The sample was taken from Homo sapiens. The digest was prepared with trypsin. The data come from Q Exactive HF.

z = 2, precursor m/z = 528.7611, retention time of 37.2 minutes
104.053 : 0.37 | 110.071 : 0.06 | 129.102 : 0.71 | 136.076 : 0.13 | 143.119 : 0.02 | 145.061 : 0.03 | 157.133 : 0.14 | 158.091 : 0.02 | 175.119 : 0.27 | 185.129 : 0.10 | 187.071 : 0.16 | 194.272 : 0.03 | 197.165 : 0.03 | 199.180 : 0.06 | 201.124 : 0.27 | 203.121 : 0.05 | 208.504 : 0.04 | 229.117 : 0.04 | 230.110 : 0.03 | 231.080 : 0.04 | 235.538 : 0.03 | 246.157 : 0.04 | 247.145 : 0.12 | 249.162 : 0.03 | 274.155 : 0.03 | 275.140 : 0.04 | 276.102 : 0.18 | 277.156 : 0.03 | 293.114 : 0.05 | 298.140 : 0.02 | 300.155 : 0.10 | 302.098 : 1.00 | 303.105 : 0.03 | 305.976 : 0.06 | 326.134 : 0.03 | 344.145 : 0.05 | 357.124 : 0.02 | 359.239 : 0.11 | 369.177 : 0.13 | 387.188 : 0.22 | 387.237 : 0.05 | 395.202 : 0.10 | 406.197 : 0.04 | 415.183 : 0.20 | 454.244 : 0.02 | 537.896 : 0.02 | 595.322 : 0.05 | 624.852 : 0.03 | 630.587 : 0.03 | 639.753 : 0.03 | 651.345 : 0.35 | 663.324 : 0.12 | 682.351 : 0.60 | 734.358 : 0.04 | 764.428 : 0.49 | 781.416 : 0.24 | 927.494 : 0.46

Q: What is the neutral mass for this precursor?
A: By the relation M = (m/z − 1.00728) × 2, M is 1055.508 Da.

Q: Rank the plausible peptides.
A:
  SGMVSSIGYR (prob. 99%)

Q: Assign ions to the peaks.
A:
| m/z | ion |
|---|---|
| 104.053 | imm. M |
| 136.076 | imm. Y |
| 145.061 | b2 |
| 158.091 | y1-NH3 |
| 175.119 | y1 |
| 276.102 | b3 |
| 395.202 | y3 |
| 595.322 | y5 |
| 682.351 | y6 |
| 781.416 | y7 |
Probably co-isolated: KYLYEIAR, 2+, precursor 528.30. Ions: y2 246.157, y3 359.239, y5 651.345, y6 764.428, y7 927.494